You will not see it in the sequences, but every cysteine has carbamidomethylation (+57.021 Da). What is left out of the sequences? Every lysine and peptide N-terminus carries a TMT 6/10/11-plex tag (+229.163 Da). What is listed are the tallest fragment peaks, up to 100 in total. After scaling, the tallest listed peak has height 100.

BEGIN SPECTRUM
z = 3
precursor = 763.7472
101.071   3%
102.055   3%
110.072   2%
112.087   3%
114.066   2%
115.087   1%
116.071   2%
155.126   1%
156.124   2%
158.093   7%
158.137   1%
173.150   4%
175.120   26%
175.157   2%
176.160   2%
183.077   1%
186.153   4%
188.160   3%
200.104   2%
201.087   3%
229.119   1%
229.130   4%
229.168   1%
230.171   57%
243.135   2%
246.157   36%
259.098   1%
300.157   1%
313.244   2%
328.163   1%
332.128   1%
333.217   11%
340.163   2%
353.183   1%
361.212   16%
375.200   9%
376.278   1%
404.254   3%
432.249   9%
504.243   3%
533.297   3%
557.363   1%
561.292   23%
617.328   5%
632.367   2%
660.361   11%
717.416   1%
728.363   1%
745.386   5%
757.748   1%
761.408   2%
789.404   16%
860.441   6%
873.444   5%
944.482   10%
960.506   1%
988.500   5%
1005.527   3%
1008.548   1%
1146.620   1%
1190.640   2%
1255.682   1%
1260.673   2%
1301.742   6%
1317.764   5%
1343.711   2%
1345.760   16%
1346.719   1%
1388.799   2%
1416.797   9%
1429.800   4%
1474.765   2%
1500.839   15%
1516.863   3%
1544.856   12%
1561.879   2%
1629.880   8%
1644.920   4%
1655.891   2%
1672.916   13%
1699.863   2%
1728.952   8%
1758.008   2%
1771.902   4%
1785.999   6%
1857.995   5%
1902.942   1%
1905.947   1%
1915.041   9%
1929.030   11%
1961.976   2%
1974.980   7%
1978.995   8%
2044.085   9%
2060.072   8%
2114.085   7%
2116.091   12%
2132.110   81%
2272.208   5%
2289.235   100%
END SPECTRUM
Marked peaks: 175.120 is y1+ +R, 246.157 is y2+ +A, 375.200 is y3+ +E, 504.243 is y4+ +E, 617.328 is y5+ +L, 745.386 is y6+ +Q, 873.444 is y7+ +Q, 944.482 is y8+ +A, 1301.742 is y9+ +K, 1429.800 is y10+ +Q, 1500.839 is y11+ +A, 1629.880 is y12+ +E, 1728.952 is y13+ +V, 1857.995 is y14+ +E, 1929.030 is y15+ +A, 361.212 is b1+ +M, 432.249 is b2+ +A, 561.292 is b3+ +E, 660.361 is b4+ +V, 789.404 is b5+ +E, 860.441 is b6+ +A, 988.500 is b7+ +Q, 1345.760 is b8+ +K, 1416.797 is b9+ +A, 1544.856 is b10+ +Q, 1672.916 is b11+ +Q, 1785.999 is b12+ +L, 1915.041 is b13+ +E, 2044.085 is b14+ +E, 158.093 is y1-NH3+, 229.130 is y2-NH3+, 728.363 is y6-NH3+, 1655.891 is b11-NH3+, 333.217 is a1+, 404.254 is a2+, 533.297 is a3+, 632.367 is a4+, 761.408 is a5+, 960.506 is a7+, 1317.764 is a8+, 1388.799 is a9+, 1516.863 is a10+, 1644.920 is a11+, 1758.008 is a12+, 757.748 is parent-H2O+++, 2289.235 is parent+, 183.077 is internal-AE-H2O, 200.104 is internal-AQ, 201.087 is internal-AE, 229.119 is internal-EV, 243.135 is internal-LE, 300.157 is internal-AEV, 328.163 is internal-AQQ, 557.363 is internal-AQK, 101.071 is imm Q, 102.055 is imm E, 112.087 is imm R-NH3, 230.171 is intact tag
Assignment: MAEVEAQKAQQLEEAR
P(correct): 99%
Not ruled out: none found
Chemical formula: C91[13C]8H167N25[15N]2O32S; Explained intensity: 74%; Protein match: Targeting protein for Xklp2 (TPX2, Q9ULW0); Organism: Homo sapiens; Neutral mass: 2288.220 Da; Residues whose order the peaks leave open: none

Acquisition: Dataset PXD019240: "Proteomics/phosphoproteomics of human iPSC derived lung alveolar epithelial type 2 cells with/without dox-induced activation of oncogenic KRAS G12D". The sample under study is from Homo sapiens. Sample details: strain: iPSC line with NKX2-1 GFP and SFTPC tdTomato reporters; material: iPSC-derived alveolar epithelial type 2 cells; genotype: doxycycline-inducible KRAS G12D in AAVS1; extract: whole proteome; tmt mix: doxycycline vs vehicle. The peptides come from proteins digested with trypsin. What were the spectra measured on? Q Exactive HF-X. The software merged each recognised isotope cluster into one peak at charge 1.